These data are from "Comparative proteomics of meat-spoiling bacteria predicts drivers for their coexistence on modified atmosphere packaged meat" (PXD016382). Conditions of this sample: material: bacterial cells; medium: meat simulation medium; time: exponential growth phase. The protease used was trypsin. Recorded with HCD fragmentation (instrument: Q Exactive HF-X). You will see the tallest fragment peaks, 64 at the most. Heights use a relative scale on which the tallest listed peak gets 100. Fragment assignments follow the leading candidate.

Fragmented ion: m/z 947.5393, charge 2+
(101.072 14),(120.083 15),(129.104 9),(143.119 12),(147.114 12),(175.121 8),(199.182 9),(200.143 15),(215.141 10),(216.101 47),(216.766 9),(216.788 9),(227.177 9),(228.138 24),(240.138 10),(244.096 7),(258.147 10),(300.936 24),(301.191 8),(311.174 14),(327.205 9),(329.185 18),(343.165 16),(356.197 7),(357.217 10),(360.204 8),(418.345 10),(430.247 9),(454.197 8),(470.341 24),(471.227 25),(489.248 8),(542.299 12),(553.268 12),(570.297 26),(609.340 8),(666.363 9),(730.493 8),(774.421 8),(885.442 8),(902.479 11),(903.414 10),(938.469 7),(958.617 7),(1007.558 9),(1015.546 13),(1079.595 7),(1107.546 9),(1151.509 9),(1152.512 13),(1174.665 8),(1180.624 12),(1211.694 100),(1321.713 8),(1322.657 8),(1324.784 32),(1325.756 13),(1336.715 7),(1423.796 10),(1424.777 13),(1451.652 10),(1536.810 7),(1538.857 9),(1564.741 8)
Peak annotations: Q immonium at 101.07; y1 at 175.12; a2 at 200.14; b2 at 228.14; internal LQS-H2O at 311.17; internal LQS at 329.19; internal QDV at 343.17; b3 at 356.20; y3 at 360.20; b4-NH3 at 454.20; b4 at 471.23; y4 at 489.25; a5 at 542.30; b5-NH3 at 553.27; b5 at 570.30; b6-NH3 at 666.36; y7 at 774.42; y8-NH3 at 885.44; y8 at 902.48; y11 at 1211.69; y12 at 1324.78; y14 at 1538.86
Possible identities:
1. NIQDVLPVLQSVVEQGR, confident
PTMs: none
Elemental formula: C82H140N24O27
Precursor error: +16.9 ppm
Bonds covered: 10 of 16
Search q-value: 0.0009
Termini: one end was not made by the enzyme